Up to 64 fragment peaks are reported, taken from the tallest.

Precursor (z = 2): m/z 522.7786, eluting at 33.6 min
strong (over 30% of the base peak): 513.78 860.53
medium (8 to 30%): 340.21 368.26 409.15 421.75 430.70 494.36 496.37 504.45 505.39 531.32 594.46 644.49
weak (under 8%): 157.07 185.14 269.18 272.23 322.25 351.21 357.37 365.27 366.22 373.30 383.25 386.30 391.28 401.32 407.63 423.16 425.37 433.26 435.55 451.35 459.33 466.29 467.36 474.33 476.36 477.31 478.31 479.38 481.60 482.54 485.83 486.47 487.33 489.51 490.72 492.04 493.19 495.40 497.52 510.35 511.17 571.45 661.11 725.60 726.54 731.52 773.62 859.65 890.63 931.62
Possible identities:
1) LASELGTAM[+15.9949]K[+8.0142]: 99%
Elemental formula: C37[13C]6H77N9[15N]2O16S
Calculated mass: 1043.5412 Da
Mass error: +1.3 ppm
Bond coverage: 7 of 9
From protein: Pyridoxal 5'-phosphate synthase subunit PdxS (pdxS, A6QEH1)
Protein positions: 268-277
Measured neutral mass: 1043.543 Da
Annotated peaks: 185.14 b(2), 272.23 b(3), 383.25 b(4)-18, 401.32 b(4), 421.75 y(8)-18^2+, 430.70 y(8)^2+, 474.33 y(4), 496.37 b(5)-18, 497.52 b(5)-18 iso1, 513.78 parent-18^2+, 531.32 y(5), 571.45 b(6), 644.49 y(6), 860.53 y(8), 890.63 b(9), 931.62 y(9)

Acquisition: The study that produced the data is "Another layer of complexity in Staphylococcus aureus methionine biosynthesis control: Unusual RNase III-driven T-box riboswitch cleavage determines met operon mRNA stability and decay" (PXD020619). Organism of origin: Staphylococcus aureus subsp. aureus str. Newman. Peptides were produced with trypsin as the protease. The spectra were recorded with CID fragmentation. The fragment scans are low resolution (about ±0.5 m/z).